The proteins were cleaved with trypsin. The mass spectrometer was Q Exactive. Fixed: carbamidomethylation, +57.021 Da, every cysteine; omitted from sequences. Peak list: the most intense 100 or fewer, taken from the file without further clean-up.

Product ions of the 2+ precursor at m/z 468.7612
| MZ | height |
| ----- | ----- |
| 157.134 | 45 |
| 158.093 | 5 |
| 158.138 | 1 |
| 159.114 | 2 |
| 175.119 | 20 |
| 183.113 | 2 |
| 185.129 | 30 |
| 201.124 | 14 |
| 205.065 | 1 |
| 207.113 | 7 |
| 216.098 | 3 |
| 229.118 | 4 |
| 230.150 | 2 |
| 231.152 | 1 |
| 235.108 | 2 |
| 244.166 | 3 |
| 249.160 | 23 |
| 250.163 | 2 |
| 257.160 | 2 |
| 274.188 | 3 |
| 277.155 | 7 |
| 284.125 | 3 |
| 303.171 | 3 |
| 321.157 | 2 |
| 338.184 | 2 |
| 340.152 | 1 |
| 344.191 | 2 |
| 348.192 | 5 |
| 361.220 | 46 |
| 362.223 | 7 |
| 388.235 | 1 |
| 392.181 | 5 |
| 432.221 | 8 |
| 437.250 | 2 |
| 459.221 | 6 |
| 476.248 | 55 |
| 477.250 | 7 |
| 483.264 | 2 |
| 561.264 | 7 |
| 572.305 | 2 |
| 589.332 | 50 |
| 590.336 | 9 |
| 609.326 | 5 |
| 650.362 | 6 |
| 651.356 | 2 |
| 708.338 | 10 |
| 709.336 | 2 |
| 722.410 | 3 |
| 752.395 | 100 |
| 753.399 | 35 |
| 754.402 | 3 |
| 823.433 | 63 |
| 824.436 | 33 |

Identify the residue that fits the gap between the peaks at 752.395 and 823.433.
Spacing 71.038 -> alanine (A), residue mass 71.037.

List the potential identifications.
IAYIDSVR (99%)

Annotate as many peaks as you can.
y6+ = 752.395, y7+ = 823.433, y4+ = 476.248, y5+ = 589.332, y3+ = 361.220, a2+ = 157.134, y6+ iso1 = 753.399, y7+ iso1 = 824.436, b2+ = 185.129, int. YI-CO = 249.160, y1+ = 175.119, int. ID-CO = 201.124, y5+ iso1 = 590.336, y3+ iso1 = 362.223, y4+ iso1 = 477.250, int. YI = 277.155, int. AY-CO = 207.113, y4-NH3+ = 459.221, int. YID = 392.181, y1-NH3+ = 158.093, b3+ = 348.192, int. ID = 229.118, y6+ iso2 = 754.402, y2+ = 274.188, int. AY = 235.108, y5-NH3+ = 572.305, y2-NH3+ = 257.160, y3-NH3+ = 344.191, int. YI-CO iso1 = 250.163, a2+ iso1 = 158.138

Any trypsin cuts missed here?
No missed sites.

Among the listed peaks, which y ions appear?
y1, y2, y3, y4, y5, y6 and y7.

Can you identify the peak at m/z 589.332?
At m/z 589.332: y5+, corresponding to the last 5 residues (IDSVR), charge 1+.